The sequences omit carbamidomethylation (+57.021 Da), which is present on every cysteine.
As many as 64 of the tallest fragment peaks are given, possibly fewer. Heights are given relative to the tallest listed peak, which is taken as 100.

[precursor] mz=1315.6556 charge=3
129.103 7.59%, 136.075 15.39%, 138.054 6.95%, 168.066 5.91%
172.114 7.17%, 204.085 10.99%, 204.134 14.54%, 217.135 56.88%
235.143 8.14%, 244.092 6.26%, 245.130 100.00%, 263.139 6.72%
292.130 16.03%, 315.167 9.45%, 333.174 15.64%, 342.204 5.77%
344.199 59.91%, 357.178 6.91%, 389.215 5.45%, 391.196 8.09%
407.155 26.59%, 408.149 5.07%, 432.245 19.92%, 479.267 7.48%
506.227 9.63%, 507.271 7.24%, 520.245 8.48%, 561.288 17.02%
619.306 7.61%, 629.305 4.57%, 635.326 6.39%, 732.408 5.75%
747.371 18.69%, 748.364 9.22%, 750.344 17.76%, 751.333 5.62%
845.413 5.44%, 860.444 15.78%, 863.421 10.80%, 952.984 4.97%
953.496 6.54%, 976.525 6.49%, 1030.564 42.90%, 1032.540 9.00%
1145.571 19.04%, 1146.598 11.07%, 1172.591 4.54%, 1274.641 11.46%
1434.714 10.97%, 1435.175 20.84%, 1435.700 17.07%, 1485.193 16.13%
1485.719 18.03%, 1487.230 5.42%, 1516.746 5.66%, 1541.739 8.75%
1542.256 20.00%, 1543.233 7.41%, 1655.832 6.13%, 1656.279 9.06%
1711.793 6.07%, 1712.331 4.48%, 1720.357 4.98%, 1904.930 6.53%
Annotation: 129.103: y1-H2O+ | 136.075: imm. Y | 204.134: y2+ | 217.135: a2+ | 235.143: internal VY-CO | 244.092: internal QD | 245.130: b2+ | 263.139: internal VY | 292.130: internal YQ | 315.167: y3-H2O+ | 333.174: y3+ | 342.204: internal DLL | 344.199: b3+ | 357.178: internal QDL | 389.215: internal PYK | 391.196: internal VYQ | 407.155: internal YQD | 432.245: y4+ | 479.267: a4+ | 506.227: internal VYQD | 507.271: b4+ | 561.288: y5+ | 629.305: y11-NH3++ | 635.326: b5+ | 747.371: y6+ | 750.344: b6+ | 845.413: b7-H2O+ | 860.444: y7+ | 863.421: b7+ | 952.984: y16++ | 976.525: b8+ | 1030.564: y9+ | 1145.571: y10+ | 1274.641: y11+ | 1434.714: y25++ | 1485.193: y26++ | 1516.746: y13+ | 1541.739: y27++ | 1543.233: b27++ | 1655.832: y29++ | 1904.930: y16+
Candidate sequences: {"MLVYQDLLTGDELLSDSFPYKEIEN[+0.9840]GILWEVEGK": "high, 98%"}
Calculated mass: 3943.9329 Da | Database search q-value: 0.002 | Measured neutral mass: 3943.945 Da

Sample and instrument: Organism: Arabidopsis thaliana. Sample details: strain: Col-0; material: seedling nuclei; time: 15-day-old seedlings; medium: MS medium with 1% sucrose; extract: nuclear protein extract. Cleavage enzyme: trypsin. Mass spectrometer used: Q Exactive Plus.